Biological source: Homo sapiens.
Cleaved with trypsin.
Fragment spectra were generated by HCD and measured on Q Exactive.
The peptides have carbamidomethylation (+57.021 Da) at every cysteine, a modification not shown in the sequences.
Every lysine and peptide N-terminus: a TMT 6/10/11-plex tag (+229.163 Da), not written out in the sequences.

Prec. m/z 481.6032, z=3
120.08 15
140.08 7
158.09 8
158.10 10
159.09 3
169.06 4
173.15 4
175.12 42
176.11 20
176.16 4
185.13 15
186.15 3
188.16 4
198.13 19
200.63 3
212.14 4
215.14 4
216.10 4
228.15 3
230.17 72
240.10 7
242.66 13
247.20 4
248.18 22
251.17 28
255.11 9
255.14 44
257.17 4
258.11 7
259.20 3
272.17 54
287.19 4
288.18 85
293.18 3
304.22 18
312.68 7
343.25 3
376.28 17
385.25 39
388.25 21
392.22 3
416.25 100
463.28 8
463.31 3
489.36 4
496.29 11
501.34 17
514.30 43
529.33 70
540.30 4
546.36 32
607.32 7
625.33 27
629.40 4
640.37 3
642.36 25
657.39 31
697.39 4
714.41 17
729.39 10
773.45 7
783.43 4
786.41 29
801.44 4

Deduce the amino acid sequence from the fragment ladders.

Precursor (3+) at m/z 481.6032: neutral mass 1441.788 Da.

With water plus a proton (19.018) as the starting point, the y ladder from the C-terminus reads:
y1 175.12: +156.10 = R
y2 272.17: +97.05 = P
y3 385.25: +113.08 = L/I
y4 514.30: +129.05 = E
y5 642.36: +128.06 = Q
y6 729.39: +87.03 = S
y7 786.41: +57.02 = G
The last y ion falls 656.39 short of MH+, which corresponds to residues not identified by this step

The b ladder begins at 1.007 (a proton) and is read from the N-terminus:
b1 416.25: +415.24 = W with the terminal +229.16
b2 529.33: +113.08 = L/I
b3 657.39: +128.06 = Q
b4 714.41: +57.02 = G
b5 801.44: +87.03 = S

For the matched peptide, WLQGSQELPR, the calculated mass is 1441.788 Da. The masses do not tell L from I, so that choice is not read from the ladders.

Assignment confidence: 99%
Peak assignments:
y1-NH3 158.09
imm(W) 159.09
y1 175.12
internal-SQ 216.10
intact tag 230.17
internal-QE-H2O 240.10
y2-NH3 255.14
internal-QE 258.11
y2 272.17
y5-H2O++ 312.68
y3 385.25
a1 388.25
b1 416.25
y4-H2O 496.29
a2 501.34
y4 514.30
b2 529.33
y5-NH3 625.33
a3 629.40
y5 642.36
b3 657.39
b4-NH3 697.39
b4 714.41
y6 729.39
a5 773.45
b5-H2O 783.43
y7 786.41
b5 801.44